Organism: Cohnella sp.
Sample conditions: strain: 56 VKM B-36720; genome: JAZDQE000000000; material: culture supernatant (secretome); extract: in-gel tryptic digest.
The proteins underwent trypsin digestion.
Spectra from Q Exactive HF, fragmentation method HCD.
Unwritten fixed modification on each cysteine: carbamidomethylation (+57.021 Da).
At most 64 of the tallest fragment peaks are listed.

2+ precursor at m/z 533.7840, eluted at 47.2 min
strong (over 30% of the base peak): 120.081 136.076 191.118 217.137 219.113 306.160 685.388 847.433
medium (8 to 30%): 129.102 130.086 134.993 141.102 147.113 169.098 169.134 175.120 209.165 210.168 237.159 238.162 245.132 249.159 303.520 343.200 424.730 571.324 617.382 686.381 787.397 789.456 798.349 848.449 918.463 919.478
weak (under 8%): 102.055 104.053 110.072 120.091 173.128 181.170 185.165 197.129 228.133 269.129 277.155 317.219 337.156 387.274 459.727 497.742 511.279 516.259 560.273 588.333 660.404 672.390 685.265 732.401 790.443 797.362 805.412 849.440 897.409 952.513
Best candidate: FAYPGVDGLK
Match confidence: confident, 99%
Chemical formula: C51H75N11O14 | Calculated monoisotopic mass: 1065.5495 Da | Precursor error: +3.7 ppm | Explained intensity: 39% | Cleavages seen: 5 of 9 | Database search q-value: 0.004 | Observed mass: 1065.553 Da | Residues whose order the peaks leave open: F1-A2, G5-D7, G8-L9
Peak identities: [(120.081, "F immonium"), (129.102, "y1-H2O"), (130.086, "y1-NH3"), (136.076, "Y immonium"), (147.113, "y1"), (191.118, "a2"), (219.113, "b2"), (317.219, "y3"), (343.200, "y7 2+"), (424.730, "y8 2+"), (588.333, "y6"), (685.388, "y7"), (848.449, "y8")]